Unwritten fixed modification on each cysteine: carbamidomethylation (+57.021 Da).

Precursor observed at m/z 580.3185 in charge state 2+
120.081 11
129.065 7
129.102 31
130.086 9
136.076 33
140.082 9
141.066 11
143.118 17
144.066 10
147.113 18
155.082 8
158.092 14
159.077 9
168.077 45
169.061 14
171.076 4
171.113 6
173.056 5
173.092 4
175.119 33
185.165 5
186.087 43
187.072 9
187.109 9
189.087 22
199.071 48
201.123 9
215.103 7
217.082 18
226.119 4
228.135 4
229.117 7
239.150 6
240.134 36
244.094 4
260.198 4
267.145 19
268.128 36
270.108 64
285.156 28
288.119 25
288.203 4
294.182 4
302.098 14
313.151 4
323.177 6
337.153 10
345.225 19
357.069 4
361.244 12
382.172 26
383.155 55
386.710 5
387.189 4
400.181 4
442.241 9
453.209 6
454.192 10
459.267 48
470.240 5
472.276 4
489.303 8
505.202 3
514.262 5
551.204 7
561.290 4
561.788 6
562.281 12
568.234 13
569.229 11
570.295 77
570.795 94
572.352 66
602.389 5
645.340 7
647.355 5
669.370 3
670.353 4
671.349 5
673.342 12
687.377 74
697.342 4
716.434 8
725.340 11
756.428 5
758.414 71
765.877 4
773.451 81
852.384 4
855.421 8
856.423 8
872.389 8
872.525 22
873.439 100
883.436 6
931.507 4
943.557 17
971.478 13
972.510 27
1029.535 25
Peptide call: DTAVGNIQTLK
Reliability: almost certain
Close rivals: n/a
Calculated mass: 1158.6245 Da
Explained intensity: 23%
Cleavages seen: 9 of 10
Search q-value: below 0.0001
Protein match: Ig-like domain-containing protein (LOC127363025, A0A8C4GG68)
Observed mass: 1158.622 Da
Order taken from the database: D1-T2
Fragment assignments:
- 129.102: y1-H2O
- 130.086: y1-NH3
- 147.113: y1
- 189.087: a2
- 199.071: b2-H2O
- 217.082: b2
- 228.135: AVG internal
- 260.198: y2
- 270.108: b3-H2O
- 288.119: b3
- 361.244: y3
- 387.189: b4
- 472.276: y9 2+
- 489.303: y4
- 602.389: y5
- 716.434: y6
- 756.428: y7-NH3
- 773.451: y7
- 872.525: y8
- 943.557: y9
Apparently also in the isolation window: QGVDADINGLR (2+, m/z 579.30): y1 175.119, b2 186.087, b3 285.156, y2 288.203, y3 345.225, b4 400.181, y4 459.267, y5 572.352, y6 687.377, y7 758.414, y8 873.439, y9 972.510, y10 1029.535

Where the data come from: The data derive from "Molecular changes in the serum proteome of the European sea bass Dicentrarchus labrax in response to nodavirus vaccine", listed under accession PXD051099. Taxon: Dicentrarchus labrax. Recorded for this sample: material: blood serum. Cleavage enzyme: trypsin. MS used: Orbitrap Exploris 480.